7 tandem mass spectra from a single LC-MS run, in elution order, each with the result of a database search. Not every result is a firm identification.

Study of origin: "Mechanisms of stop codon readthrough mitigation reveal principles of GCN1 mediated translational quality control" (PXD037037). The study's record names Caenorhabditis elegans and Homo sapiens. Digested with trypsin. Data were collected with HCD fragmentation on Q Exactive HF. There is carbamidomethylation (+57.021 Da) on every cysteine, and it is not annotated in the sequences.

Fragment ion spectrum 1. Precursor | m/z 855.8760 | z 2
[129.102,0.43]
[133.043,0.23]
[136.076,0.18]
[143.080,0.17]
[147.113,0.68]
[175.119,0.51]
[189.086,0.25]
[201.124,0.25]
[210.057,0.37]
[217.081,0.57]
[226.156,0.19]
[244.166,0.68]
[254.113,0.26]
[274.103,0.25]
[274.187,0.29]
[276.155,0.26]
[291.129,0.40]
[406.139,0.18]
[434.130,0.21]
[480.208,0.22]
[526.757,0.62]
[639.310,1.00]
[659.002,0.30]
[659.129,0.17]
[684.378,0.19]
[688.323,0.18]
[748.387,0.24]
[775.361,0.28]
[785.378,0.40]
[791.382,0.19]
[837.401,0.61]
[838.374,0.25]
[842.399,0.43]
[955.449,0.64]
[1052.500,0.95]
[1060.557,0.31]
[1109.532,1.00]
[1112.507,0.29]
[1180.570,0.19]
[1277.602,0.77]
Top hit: SEGCPAGPP[Oxidation]GPP[Oxidation]GEGGQK (75%)
Measured neutral mass: 1709.737 Da
Explained peaks:
* 147.113 = y1+
* 688.323 = y7+
* 785.378 = y8+
* 842.399 = y9+
* 955.449 = y10+
* 1052.500 = y11+
* 526.757 = y11++
* 1109.532 = y12+
* 1180.570 = y13+
* 1277.602 = y14+
* 639.310 = y14++
* 217.081 = b2+
* 274.103 = b3+
* 434.130 = b4+
* 129.102 = y1-H2O+
* 189.086 = a2+
* 406.139 = a4+
* 133.043 = imm. C(cam)

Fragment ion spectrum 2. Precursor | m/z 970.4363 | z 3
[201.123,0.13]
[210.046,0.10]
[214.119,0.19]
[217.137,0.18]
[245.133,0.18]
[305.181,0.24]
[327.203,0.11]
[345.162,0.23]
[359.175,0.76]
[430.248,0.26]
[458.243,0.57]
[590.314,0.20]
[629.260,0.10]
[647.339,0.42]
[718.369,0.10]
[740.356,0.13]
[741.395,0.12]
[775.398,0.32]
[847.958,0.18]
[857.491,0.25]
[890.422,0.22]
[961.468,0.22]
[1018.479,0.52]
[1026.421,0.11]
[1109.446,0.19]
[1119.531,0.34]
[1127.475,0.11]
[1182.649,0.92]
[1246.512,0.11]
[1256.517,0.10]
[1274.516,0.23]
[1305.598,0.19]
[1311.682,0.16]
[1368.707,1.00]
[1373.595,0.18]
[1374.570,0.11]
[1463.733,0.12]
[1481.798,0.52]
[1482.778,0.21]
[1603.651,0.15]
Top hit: ELSGSHADNDTFVTEWTGADGAGPSTSAK at M+1 (99%)
Calculated monoisotopic mass: 2907.2795 Da | Share of listed intensity explained: 37% | From protein: AAA domain-containing protein (CELE_F16B12.6, Q93520) | Location: 1188-1216 | Measured neutral mass: 2908.287 Da (M+1 peak) | Order not shown by the fragments: E1-D10, T14-E15, P24-T26, S27-K29
Explained peaks:
* 305.181 = y3+
* 590.314 = y6+
* 647.339 = y7+
* 718.369 = y8+
* 775.398 = y9+
* 890.422 = y10+
* 961.468 = y11+
* 1018.479 = y12+
* 1119.531 = y13+
* 1305.598 = y14+
* 1026.421 = b10+
* 1127.475 = b11+
* 1274.516 = b12+
* 1373.595 = b13+
* 201.123 = y2-NH3+
* 1109.446 = b11-H2O+
* 1256.517 = b12-H2O+
* 629.260 = b12-NH3++

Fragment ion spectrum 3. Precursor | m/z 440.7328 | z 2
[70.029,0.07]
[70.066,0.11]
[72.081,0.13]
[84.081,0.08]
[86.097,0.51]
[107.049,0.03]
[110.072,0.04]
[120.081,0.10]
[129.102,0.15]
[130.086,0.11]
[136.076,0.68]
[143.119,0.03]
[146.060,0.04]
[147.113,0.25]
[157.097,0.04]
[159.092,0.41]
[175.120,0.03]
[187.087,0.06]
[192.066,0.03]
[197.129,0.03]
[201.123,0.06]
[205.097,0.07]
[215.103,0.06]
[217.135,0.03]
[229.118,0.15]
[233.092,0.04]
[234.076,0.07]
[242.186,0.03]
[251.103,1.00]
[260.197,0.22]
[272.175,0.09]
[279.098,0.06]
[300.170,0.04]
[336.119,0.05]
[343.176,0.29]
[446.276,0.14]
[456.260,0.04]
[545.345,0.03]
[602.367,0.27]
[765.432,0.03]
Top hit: N[Deamidated]YGVWLK (99%)
Calculated monoisotopic mass: 879.4491 Da | Precursor error: +2.3 ppm | Share of listed intensity explained: 81% | From protein: Large ribosomal subunit protein eL20 (rpl-18A, O44480) | Location: 80-86 | Measured neutral mass: 879.451 Da | Order not shown by the fragments: none
Explained peaks:
* 147.113 = y1+
* 260.197 = y2+
* 446.276 = y3+
* 545.345 = y4+
* 602.367 = y5+
* 765.432 = y6+
* 279.098 = b2+
* 336.119 = b3+
* 129.102 = y1-H2O+
* 130.086 = y1-NH3+
* 242.186 = y2-H2O+
* 251.103 = a2+
* 157.097 = internal GV
* 272.175 = internal WL-CO
* 300.170 = internal WL
* 343.176 = internal GVW
* 456.260 = internal GVWL
* 72.081 = imm. V
* 84.081 = imm. K-NH3
* 86.097 = imm. L/I
* 136.076 = imm. Y
* 159.092 = imm. W

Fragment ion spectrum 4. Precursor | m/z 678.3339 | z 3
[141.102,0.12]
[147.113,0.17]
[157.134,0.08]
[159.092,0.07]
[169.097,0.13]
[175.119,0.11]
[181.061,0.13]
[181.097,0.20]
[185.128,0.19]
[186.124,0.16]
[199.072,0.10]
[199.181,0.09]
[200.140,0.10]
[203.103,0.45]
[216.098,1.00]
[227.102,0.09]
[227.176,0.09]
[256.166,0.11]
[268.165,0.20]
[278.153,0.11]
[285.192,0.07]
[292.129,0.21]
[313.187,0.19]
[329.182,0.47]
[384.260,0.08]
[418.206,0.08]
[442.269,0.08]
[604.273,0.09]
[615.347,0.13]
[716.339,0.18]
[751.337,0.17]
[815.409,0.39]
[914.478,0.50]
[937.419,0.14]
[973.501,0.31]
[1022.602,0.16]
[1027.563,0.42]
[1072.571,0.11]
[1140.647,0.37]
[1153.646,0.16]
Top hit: no reliable match
Measured neutral mass: 2031.980 Da

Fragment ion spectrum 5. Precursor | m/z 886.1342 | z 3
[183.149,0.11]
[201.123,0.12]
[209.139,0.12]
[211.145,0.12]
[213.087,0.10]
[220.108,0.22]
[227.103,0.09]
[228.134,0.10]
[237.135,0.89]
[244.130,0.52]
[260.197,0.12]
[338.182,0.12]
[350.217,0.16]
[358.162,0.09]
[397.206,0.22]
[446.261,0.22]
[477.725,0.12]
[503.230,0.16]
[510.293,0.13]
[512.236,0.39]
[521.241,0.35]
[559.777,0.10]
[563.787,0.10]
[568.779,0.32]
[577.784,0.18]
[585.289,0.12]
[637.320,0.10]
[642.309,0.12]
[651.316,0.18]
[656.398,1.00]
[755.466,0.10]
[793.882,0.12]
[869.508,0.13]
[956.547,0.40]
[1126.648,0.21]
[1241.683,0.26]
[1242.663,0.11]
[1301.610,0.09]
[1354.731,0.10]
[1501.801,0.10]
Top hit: VHTTYSHQSIFIDGISNVPIGEIK at M+1 (99%)
Calculated monoisotopic mass: 2654.3704 Da | Share of listed intensity explained: 73% | From protein: Piwi domain-containing protein (vsra-1, A0ACB0XJX6) | Location: 338-361 | Measured neutral mass: 2655.381 Da (M+1 peak) | Order not shown by the fragments: V1-H2, T4-Q8, P19-I20, G21-E22, I23-K24
Explained peaks:
* 260.197 = y2+
* 446.261 = y4+
* 656.398 = y6+
* 755.466 = y7+
* 869.508 = y8+
* 956.547 = y9+
* 1126.648 = y11+
* 1241.683 = y12+
* 237.135 = b2+
* 338.182 = b3+
* 477.725 = b8++
* 521.241 = b9++
* 577.784 = b10++
* 651.316 = b11++
* 793.882 = b14++
* 512.236 = b9-H2O++
* 568.779 = b10-H2O++
* 642.309 = b11-H2O++
* 209.139 = a2+
* 183.149 = internal PI-CO
* 201.123 = internal SI
* 211.145 = internal PI
* 397.206 = internal PIGE
* 510.293 = internal PIGEI

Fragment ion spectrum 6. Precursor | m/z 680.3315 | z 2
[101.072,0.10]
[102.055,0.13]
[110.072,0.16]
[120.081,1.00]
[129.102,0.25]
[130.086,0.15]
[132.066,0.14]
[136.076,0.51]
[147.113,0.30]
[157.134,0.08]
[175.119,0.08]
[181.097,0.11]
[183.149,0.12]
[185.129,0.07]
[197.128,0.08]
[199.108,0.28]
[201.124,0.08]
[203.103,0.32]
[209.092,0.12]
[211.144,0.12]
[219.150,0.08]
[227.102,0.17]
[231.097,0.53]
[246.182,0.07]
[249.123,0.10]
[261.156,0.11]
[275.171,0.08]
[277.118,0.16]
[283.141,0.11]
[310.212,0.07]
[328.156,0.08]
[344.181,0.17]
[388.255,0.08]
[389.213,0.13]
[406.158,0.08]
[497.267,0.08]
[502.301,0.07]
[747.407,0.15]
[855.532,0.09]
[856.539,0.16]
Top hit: LGYMM[Oxidation]PFDLGAK at M+1 (40%); alternatively LGYM[Oxidation]MPFDLGAK at M+1 (40%)
Measured neutral mass: 1358.648 Da (M+1 peak)
Explained peaks (top candidate):
* 147.113 = y1+
* 275.171 = y3+
* 388.255 = y4+
* 747.407 = y7+
* 129.102 = y1-H2O+
* 130.086 = y1-NH3+
* 201.124 = y2-NH3+
* 120.081 = imm. F
* 136.076 = imm. Y

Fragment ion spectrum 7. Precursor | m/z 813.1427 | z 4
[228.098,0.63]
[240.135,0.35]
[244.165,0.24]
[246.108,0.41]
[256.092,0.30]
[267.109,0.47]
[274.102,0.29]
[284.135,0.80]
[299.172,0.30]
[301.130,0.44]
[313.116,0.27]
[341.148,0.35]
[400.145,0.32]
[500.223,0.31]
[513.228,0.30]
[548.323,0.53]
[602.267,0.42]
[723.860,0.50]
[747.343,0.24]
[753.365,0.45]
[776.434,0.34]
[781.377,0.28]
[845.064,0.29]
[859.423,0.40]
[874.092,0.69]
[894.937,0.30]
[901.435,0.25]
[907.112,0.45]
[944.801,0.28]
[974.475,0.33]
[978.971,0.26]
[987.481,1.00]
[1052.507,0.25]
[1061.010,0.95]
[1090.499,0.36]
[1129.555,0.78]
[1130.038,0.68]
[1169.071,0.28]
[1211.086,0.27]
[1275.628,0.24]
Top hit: no confident match
Measured neutral mass: 3248.542 Da